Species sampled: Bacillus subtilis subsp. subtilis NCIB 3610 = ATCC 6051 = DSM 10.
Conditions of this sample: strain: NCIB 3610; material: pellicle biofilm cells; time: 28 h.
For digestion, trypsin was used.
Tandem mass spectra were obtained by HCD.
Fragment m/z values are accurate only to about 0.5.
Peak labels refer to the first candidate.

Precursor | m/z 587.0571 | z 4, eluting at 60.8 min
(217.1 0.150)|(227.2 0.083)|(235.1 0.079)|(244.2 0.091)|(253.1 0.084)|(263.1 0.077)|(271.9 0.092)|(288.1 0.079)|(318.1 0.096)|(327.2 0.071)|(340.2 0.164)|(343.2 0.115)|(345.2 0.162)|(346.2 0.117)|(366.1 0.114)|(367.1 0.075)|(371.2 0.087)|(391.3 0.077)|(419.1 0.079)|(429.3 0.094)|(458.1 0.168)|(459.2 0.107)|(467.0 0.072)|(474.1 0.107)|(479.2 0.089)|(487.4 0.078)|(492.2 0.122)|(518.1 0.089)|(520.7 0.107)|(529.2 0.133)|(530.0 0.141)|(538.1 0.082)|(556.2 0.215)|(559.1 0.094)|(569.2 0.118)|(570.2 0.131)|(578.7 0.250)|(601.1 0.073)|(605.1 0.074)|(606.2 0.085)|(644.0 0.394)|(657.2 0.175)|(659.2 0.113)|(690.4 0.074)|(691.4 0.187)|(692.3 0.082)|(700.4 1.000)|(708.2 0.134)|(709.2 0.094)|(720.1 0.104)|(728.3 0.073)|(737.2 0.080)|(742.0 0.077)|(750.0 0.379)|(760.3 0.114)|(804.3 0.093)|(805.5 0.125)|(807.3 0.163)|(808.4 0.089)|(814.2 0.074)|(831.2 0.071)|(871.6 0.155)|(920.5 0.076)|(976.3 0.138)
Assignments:
| m/z | ion |
|---|---|
| 345.2 | y2 +K[Butyryl]K |
| 492.2 | y3 +F |
| 708.2 | y5 +SE |
| 807.3 | y6 +V |
| 920.5 | y7 +L |
| 529.2 | y8^2 +H |
| 700.4 | y11^2 +IID |
| 467.0 | y11^3 |
| 343.2 | b4 |
| 458.1 | b5 +D |
| 605.1 | b6 +F |
| 720.1 | b7 +D |
| 327.2 | y2-H2O |
| 831.2 | b8-NH3 |
| 474.1 | y3-H2O or b9^2 |
| 808.4 | y6 M+1 |
Best match: LGGDDFDQVIIDHLVSEFK[Butyryl]K, very likely
PTMs: butyrylation on K19
Monoisotopic mass: 2344.1951 Da
Explained intensity: 32%
Bond coverage: 11 of 19
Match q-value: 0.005
Precursor neutral mass: 2344.199 Da